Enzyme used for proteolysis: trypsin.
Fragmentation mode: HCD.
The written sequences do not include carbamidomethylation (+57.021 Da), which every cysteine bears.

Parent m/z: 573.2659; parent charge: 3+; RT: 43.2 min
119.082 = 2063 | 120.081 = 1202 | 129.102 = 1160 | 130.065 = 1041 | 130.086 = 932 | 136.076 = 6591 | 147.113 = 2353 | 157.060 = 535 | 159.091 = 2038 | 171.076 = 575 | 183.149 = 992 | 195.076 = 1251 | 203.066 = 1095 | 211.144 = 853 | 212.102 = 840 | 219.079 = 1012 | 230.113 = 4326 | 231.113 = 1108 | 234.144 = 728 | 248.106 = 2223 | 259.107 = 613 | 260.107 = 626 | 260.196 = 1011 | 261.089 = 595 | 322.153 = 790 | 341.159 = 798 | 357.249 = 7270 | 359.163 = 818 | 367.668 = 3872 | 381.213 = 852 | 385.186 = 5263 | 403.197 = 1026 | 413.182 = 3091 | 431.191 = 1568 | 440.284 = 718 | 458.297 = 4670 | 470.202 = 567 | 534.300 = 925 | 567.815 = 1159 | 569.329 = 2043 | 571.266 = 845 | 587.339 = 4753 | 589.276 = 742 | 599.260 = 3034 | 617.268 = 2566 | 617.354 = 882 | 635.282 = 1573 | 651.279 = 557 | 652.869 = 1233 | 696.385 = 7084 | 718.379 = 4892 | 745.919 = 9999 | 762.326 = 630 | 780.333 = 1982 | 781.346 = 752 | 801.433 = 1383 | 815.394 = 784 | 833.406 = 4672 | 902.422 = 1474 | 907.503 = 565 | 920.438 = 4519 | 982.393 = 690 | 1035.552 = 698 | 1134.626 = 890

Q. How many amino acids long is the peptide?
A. Peptide length = 14 residues.

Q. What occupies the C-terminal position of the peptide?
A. K, lysine.

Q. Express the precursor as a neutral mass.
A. A neutral mass of 1716.776 Da follows from (m/z − 1.00728) × 3.

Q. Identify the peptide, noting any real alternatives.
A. EFTAWYSDMETPLK (99%)

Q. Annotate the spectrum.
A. [(120.081, "imm(F)"), (129.102, "y1-18"), (130.086, "y1-17"), (136.076, "imm(Y)"), (147.113, "y1"), (159.091, "imm(W)"), (183.149, "int PL-28"), (203.066, "int SD"), (211.144, "int PL"), (259.107, "b2-18"), (260.196, "y2"), (261.089, "int ME"), (357.249, "y3"), (431.191, "b4-18"), (440.284, "y4-18"), (458.297, "y4"), (569.329, "y5-18"), (587.339, "y5"), (617.268, "b5-18"), (635.282, "b5"), (718.379, "y6"), (780.333, "b6-18"), (815.394, "y7-18"), (833.406, "y7"), (902.422, "y8-18"), (920.438, "y8"), (982.393, "b8-18")]

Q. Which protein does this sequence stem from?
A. Tripartite motif-containing protein 16-like protein (TRIM16L, Q309B1), residues 259 to 272 (not unique: other genes encoding it, 1).

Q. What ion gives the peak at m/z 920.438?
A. Ion: y8. m/z: 920.438. Corresponds to the last 8 residues (SDMETPLK), charge 1+.